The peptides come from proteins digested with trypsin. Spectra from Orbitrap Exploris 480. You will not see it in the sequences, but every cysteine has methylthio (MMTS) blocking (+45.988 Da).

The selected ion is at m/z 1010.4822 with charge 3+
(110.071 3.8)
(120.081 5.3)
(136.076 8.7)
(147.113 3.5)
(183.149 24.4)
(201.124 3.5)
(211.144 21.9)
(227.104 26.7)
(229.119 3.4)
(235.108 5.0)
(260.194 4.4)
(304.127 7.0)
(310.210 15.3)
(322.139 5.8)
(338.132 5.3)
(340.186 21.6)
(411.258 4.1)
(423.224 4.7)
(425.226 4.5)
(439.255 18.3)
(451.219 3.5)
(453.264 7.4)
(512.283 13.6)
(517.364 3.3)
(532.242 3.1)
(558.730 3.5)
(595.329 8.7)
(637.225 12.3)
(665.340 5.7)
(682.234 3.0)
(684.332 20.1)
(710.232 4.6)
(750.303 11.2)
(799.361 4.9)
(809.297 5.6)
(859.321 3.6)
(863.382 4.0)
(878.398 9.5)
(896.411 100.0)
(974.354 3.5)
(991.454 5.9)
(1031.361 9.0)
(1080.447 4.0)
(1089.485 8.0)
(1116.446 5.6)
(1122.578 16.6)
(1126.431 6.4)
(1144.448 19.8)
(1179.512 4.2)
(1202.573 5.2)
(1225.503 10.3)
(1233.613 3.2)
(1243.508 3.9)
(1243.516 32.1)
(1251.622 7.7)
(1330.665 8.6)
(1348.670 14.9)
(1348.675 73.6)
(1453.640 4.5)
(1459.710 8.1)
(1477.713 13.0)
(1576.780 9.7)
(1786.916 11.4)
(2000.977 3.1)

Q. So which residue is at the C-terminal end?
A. Lysine, i.e. K.

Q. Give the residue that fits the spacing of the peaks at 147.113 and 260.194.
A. They sit 113.081 apart, and that matches leucine or isoleucine (L/I) (residue mass 113.084).

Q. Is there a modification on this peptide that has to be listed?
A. Yes. Modification entry: oxidation on M7 and deamidation on N8.

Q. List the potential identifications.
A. YASICQM(+15.99)N(+0.98)GIVPIVEPEILPDGDHDLK
Probability correct: 95%

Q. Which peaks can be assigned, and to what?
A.
Imm-H	110.071
Imm-Y	136.076
y1	147.113
int PI-28	183.149
int SI	201.124
int PI	211.144
int EP	227.104
int VE	229.119
b2	235.108
y2	260.194
b3-18	304.127
int IVP	310.210
b3	322.139
int PEI	340.186
int PIVE	439.255
y4	512.283
int PDGDHD	637.225
y6	684.332
y7	799.361
b7	859.321
y8-18	878.398
y8	896.411
b9	1031.361
b10-64	1080.447
a10	1116.446
y10	1122.578
b10-18	1126.431
b10	1144.448
b11-64	1179.512
b11-18	1225.503
y11-18	1233.613
b11	1243.516
y11	1251.622
y12-18	1330.665
y12	1348.675
b13	1453.640
y13-18	1459.710
y13	1477.713
y14	1576.780
y16	1786.916

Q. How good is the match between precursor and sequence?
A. The calculated m/z is 1010.4817, so the error is +0.5 ppm.

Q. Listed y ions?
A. y1, y2, y4, y6, y7, y8, y10, y11, y12, y13, y14 and y16.

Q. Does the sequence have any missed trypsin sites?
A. Zero.

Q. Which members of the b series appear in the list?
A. b2, b3, b7, b9, b10, b11 and b13.